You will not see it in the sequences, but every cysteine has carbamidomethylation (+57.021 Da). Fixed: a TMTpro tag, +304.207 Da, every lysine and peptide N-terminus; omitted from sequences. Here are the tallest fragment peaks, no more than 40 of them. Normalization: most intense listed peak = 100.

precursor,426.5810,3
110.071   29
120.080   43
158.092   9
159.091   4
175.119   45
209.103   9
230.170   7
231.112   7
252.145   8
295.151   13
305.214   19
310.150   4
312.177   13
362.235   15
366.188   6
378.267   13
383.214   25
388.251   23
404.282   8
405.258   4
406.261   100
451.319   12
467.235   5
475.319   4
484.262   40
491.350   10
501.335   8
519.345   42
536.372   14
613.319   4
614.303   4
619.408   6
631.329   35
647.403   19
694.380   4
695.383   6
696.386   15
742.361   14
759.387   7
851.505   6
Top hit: TLQFTAHR
Certainty: firm, 99%
Theoretical neutral mass: 1276.7213 Da | Mass error: -0.1 ppm
What each peak is:
m/z 110.071: immonium H
m/z 120.080: immonium F
m/z 158.092: y1-17
m/z 175.119: y1
m/z 209.103: int(AH)
m/z 295.151: y2-17
m/z 305.214: tag ion
m/z 310.150: int(TAH)
m/z 312.177: y2
m/z 366.188: y3-17
m/z 378.267: a1
m/z 383.214: y3
m/z 406.261: b1
m/z 467.235: y4-17
m/z 484.262: y4
m/z 491.350: a2
m/z 501.335: b2-18
m/z 519.345: b2
m/z 613.319: y5-18
m/z 614.303: y5-17
m/z 619.408: a3
m/z 631.329: y5
m/z 647.403: b3
m/z 742.361: y6-17
m/z 759.387: y6

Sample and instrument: Sample source (organism): Mus musculus. The study asks whether the phosphatases Phlpp1 and Phlpp2 regulate endochondral ossification and how their loss changes chondrocyte signaling. Chondrocytes from wild type, Phlpp1-/-, Phlpp2-/- and Phlpp1/2 double knockout mice were profiled by TMTpro-multiplexed total and phospho-proteomics, alongside transcriptomics. Sample conditions: material: chondrocytes; extract: total protein (unenriched); fraction: 10. Proteins were subjected to digestion with trypsin. Run on Orbitrap Fusion Lumos.